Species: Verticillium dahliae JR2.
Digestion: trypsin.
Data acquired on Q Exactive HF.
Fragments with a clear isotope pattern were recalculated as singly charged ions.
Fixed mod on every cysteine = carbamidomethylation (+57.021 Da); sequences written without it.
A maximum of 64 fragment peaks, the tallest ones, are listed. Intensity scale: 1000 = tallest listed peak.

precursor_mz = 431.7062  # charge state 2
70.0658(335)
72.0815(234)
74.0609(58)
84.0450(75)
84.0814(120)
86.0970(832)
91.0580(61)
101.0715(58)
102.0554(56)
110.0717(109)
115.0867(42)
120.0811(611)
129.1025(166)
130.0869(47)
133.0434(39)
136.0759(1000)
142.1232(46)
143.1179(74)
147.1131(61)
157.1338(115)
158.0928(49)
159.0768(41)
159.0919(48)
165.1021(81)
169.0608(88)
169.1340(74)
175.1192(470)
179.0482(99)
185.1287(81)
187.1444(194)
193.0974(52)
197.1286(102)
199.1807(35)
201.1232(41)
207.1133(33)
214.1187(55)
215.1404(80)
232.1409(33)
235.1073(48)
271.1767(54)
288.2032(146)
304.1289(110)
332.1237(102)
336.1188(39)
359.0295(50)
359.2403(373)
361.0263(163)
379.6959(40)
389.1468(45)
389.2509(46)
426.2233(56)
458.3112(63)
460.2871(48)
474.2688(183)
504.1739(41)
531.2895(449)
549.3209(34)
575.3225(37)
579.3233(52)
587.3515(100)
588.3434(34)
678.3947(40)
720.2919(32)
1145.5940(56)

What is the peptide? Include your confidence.
[Gln->pyro-Glu]-QGYGDAIR (prob. 99%)

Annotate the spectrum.
* 175.1192 = y1+
* 288.2032 = y2+
* 359.2403 = y3+
* 474.2688 = y4+
* 531.2895 = y5+
* 169.0608 = b2+
* 332.1237 = b3+
* 389.1468 = b4+
* 504.1739 = b5+
* 158.0928 = y1-NH3+
* 271.1767 = y2-NH3+
* 84.0450 = a1+
* 304.1289 = a3+
* 157.1338 = int(AI-CO)
* 185.1287 = int(AI)
* 336.1188 = int(YGD)
* 86.0970 = L/I immonium
* 101.0715 = Q immonium
* 136.0759 = Y immonium

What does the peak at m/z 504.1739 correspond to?
That's b5+ at m/z 504.1739, in other words the first 5 residues (QGYGD), charge 1+.

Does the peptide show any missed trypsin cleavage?
No, none.